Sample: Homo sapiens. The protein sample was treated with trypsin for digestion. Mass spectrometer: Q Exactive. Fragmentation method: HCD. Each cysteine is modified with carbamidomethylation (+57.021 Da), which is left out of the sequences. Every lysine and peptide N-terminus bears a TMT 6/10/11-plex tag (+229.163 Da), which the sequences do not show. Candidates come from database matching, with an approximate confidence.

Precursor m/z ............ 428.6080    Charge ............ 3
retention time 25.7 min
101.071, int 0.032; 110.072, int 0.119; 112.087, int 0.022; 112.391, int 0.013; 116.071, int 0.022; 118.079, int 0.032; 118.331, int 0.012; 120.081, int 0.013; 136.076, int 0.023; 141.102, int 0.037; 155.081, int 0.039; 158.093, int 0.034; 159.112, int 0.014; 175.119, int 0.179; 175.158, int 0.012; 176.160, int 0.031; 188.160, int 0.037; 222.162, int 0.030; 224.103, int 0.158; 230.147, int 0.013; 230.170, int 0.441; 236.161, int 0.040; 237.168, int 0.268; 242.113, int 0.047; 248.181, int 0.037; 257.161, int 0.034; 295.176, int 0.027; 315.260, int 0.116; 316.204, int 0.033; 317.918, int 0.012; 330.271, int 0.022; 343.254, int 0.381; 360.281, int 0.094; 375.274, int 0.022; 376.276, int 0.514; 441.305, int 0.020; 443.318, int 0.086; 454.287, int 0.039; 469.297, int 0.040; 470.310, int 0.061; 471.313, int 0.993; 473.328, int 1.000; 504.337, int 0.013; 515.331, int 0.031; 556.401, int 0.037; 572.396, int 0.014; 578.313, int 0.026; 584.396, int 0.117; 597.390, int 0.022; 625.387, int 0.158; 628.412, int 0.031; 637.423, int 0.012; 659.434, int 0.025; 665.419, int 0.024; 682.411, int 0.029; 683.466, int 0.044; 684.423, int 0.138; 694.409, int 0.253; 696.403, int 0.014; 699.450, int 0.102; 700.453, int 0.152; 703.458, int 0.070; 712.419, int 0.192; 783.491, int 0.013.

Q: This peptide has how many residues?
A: Its length is 8 residues.

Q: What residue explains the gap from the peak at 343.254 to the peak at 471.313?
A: The spacing of 128.059 matches glutamine (Q), whose residue mass is 128.059.

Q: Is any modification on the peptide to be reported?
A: Negative.

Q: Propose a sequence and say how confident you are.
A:
#1 LQPGSVPK: 99%

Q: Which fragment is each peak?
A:
- 376.28: y1
- 473.33: y2
- 237.17: y2++
- 572.40: y3
- 659.43: y4
- 343.25: b1
- 471.31: b2
- 625.39: b4
- 712.42: b5
- 454.29: b2-NH3
- 694.41: b5-H2O
- 315.26: a1
- 443.32: a2
- 597.39: a4
- 684.42: a5
- 155.08: internal-PG
- 224.10: internal-PGS-H2O
- 242.11: internal-PGS
- 101.07: Imm-Q
- 230.17: cleaved tag

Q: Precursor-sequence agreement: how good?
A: theoretical_mz=428.6078; error=+0.5 ppm.

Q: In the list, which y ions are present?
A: y1, y2, y3 and y4.

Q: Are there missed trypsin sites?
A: No, none.